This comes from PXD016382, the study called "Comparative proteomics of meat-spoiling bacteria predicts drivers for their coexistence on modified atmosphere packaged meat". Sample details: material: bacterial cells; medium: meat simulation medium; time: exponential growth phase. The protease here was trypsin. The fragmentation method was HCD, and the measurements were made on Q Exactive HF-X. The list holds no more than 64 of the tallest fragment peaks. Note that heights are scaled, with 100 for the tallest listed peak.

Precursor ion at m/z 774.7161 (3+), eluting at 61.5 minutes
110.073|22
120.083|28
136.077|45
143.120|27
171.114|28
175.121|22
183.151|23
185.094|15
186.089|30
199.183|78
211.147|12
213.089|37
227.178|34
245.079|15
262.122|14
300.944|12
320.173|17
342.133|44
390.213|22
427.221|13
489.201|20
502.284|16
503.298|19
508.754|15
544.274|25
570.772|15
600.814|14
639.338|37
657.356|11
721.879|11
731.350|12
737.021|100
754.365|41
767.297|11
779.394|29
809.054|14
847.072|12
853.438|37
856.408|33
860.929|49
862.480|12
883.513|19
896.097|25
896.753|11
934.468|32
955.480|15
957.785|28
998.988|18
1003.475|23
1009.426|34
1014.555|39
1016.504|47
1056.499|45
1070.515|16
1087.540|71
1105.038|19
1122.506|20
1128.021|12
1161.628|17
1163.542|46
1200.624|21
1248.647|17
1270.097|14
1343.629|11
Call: IPDEFYDELIAYVDHQQAR 0.99
Modifications: none; Chemical formula: C105H152N26O34; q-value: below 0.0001; Order not fixed by the main ion series: Q16-A18
Assignments:
110.073|22 immonium H
120.083|28 immonium F
136.077|45 immonium Y
143.120|27 ?
171.114|28 ?
175.121|22 y1
183.151|23 a2
185.094|15 internal PD-CO
186.089|30 ?
199.183|78 internal LI-CO
211.147|12 b2
213.089|37 internal PD
227.178|34 internal LI
245.079|15 internal DE
262.122|14 ?
300.944|12 ?
320.173|17 y5++
342.133|44 internal PDE
390.213|22 ?
427.221|13 y7++
489.201|20 internal PDEF
502.284|16 y4
503.298|19 ?
508.754|15 y8++
544.274|25 y9++
570.772|15 ?
600.814|14 y10++
639.338|37 y5
657.356|11 y11++
721.879|11 y12++
731.350|12 ?
737.021|100 y18+++
754.365|41 y6
767.297|11 internal PDEFYD
779.394|29 y13++
809.054|14 ?
847.072|12 ?
853.438|37 y7
856.408|33 ?
860.929|49 y14++
862.480|12 ?
883.513|19 ?
896.097|25 ?
896.753|11 ?
934.468|32 y15++
955.480|15 ?
957.785|28 ?
998.988|18 y16++
1003.475|23 ?
1009.426|34 b8
1014.555|39 ?
1016.504|47 y8
1056.499|45 y17++
1070.515|16 y9-NH3
1087.540|71 y9
1105.038|19 y18++
1122.506|20 b9
1128.021|12 ?
1161.628|17 ?
1163.542|46 ?
1200.624|21 y10
1248.647|17 ?
1270.097|14 ?
1343.629|11 ?